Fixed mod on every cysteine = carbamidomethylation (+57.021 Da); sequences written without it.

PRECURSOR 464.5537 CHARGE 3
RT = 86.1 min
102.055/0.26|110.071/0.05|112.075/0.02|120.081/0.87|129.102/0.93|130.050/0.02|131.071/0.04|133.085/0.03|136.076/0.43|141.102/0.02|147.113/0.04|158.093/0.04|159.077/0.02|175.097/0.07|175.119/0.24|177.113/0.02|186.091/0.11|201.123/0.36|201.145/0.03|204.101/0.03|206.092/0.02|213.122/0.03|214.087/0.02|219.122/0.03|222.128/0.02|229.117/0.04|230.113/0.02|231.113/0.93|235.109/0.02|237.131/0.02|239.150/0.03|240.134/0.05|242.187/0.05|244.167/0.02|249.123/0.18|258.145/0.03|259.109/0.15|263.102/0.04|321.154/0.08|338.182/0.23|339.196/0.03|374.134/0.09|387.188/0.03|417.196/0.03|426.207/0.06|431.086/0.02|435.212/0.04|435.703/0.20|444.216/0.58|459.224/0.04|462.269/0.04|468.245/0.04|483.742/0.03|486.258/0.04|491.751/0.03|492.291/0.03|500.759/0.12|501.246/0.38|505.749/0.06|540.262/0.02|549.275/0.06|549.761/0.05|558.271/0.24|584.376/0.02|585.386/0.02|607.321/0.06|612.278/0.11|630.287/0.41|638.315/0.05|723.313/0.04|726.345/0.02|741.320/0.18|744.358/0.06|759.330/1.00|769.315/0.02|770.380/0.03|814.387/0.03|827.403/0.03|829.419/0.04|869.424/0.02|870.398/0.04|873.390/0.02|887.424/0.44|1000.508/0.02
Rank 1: EFDIKEEYYR (confidence 99%)
Modified residues: none
Chemical formula: C64H90N14O21
Monoisotopic mass: 1390.6405 Da
Error: -0.9 ppm
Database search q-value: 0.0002
Source protein: Cytochrome c oxidase assembly protein COX16, mitochondrial (COX16, P47081)
Precursor neutral mass: 1390.639 Da
Matched peaks: 175.12 -> y(1); 338.18 -> y(2); 501.25 -> y(3); 630.29 -> y(4); 759.33 -> y(5); 887.42 -> y(6); 444.22 -> y(6)++; 1000.51 -> y(7); 500.76 -> y(7)++; 558.27 -> y(8)++; 158.09 -> y(1)-NH3; 321.15 -> y(2)-NH3; 612.28 -> y(4)-H2O; 741.32 -> y(5)-H2O; 870.40 -> y(6)-NH3; 435.21 -> y(6)-H2O++; 435.70 -> y(6)-NH3++; 491.75 -> y(7)-H2O++; 549.76 -> y(8)-NH3++; 259.11 -> b(2)-H2O; 374.13 -> b(3)-H2O; 744.36 -> b(6)-H2O; 873.39 -> b(7)-H2O; 102.06 -> a(1); 249.12 -> a(2); 201.12 -> internal DI-CO; 229.12 -> internal DI; 235.11 -> internal FD-CO; 240.13 -> internal KE-H2O; 242.19 -> internal IK; 258.15 -> internal KE; 263.10 -> internal FD; 387.19 -> internal KEE; 486.26 -> internal DIKE; 120.08 -> immonium F; 136.08 -> immonium Y

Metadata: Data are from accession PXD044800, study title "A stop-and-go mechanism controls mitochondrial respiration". Taxonomy: Saccharomyces cerevisiae. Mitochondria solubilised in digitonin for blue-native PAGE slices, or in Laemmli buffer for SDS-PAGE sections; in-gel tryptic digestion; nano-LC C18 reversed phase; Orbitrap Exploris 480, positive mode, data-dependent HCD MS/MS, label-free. Sample conditions: material: mitochondria. enzyme=trypsin. The experiment used Orbitrap Exploris 480 as its mass spectrometer.